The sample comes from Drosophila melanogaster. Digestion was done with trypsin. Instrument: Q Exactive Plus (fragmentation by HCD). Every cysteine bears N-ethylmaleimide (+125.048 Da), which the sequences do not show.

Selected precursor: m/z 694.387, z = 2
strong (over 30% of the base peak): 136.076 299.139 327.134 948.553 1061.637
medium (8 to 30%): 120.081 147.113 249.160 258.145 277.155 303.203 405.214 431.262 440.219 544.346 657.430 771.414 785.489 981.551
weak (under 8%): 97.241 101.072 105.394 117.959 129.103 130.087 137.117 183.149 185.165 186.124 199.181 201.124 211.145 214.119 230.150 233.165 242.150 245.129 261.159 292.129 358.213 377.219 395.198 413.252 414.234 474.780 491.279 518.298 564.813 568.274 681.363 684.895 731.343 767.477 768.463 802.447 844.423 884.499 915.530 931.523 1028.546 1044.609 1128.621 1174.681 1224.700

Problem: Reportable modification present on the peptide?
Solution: Modifications to report: none.

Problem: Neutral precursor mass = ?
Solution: The calculation (m/z − 1.00728) × 2 returns 1386.759 Da.

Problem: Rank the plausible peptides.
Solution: YYIYQIIQGVK
How sure: 99%
Alternatives: none in contention

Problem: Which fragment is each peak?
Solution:
ion	m/z
imm Q	101.072
y_1-H2O	129.103
y_1-NH3	130.087
imm Y	136.076
y_1	147.113
QI internal	242.150
YI-CO internal	249.160
YI internal	277.155
YQ internal	292.129
a_2	299.139
y_3	303.203
b_2	327.134
IYQ internal	405.214
y_4-H2O	413.252
y_4-NH3	414.234
y_4	431.262
b_3	440.219
y_8++	474.780
IYQI internal	518.298
y_5	544.346
YIYQ internal	568.274
y_6	657.430
b_5	731.343
y_7-NH3	768.463
y_7	785.489
b_6	844.423
y_8-NH3	931.523
y_8	948.553
y_9-NH3	1044.609
y_9	1061.637
y_10	1224.700

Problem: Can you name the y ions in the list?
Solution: y1, y3, y4, y5, y6, y7, y8, y9 and y10.